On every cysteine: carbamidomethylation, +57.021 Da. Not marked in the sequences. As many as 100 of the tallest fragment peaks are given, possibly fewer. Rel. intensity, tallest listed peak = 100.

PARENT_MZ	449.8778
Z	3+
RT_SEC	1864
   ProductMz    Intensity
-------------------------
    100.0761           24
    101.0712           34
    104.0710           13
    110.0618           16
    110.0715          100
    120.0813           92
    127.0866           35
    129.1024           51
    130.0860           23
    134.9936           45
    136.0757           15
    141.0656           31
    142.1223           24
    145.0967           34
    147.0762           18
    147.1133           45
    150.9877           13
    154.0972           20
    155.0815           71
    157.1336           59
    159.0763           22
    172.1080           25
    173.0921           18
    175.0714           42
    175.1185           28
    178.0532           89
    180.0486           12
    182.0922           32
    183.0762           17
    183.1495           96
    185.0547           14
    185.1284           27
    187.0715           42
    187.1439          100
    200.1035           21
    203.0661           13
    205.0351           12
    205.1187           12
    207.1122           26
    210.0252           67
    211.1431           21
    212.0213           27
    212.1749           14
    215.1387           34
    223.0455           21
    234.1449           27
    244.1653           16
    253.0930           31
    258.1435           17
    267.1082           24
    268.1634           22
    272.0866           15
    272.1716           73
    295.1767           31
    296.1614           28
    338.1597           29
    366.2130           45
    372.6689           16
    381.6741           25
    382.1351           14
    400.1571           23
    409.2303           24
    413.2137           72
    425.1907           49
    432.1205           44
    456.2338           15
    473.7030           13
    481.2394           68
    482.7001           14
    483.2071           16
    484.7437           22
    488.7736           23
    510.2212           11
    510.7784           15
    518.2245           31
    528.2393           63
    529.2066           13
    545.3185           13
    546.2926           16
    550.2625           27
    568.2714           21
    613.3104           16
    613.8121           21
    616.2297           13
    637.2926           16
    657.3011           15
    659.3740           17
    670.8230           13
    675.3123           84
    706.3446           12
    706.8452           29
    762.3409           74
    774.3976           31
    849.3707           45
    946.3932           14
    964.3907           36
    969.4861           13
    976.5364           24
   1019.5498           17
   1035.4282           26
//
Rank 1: QALADSSFDHEK (very high)
PTMs: none; Chemical formula: C57H86N16O22; Calculated monoisotopic mass: 1346.6103 Da; Error: +1.0 ppm; Explained intensity: 42%; Residues the ladder does not order: Q1-A2, H10-E11
What each peak is: 110.0715 is imm H | 120.0813 is imm F | 675.3123 is y5 | 762.3409 is y6 | 413.2137 is y3 | 481.2394 is b5-18 | 528.2393 is y4 | 129.1024 is y1-18 | 425.1907 is y7(2+) | 147.1133 is y1 | 849.3707 is y7 | 366.2130 is b4-18 | 964.3907 is y8 | 101.0712 is a1 | 182.0922 is b2-18 | 518.2245 is y9(2+) | 295.1767 is b3-18 | 338.1597 is y5(2+) | 296.1614 is b3-17 | 1035.4282 is y9 | 207.1122 is y3(2+) | 381.6741 is y6(2+) | 172.1080 is a2 | 130.0860 is y1-17 | 568.2714 is b6-18 | 200.1035 is b2 | 258.1435 is y2-18 | 183.0762 is b2-17 | 372.6689 is y6-18(2+) | 657.3011 is y5-18 | 382.1351 is DHE internal | 946.3932 is y8-18 | 482.7001 is y8(2+) | 529.2066 is FDHE internal | 473.7030 is y8-18(2+) | 510.2212 is y4-18

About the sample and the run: The protein sample was treated with trypsin for digestion. The spectra come from Q Exactive, and fragmentation was by HCD.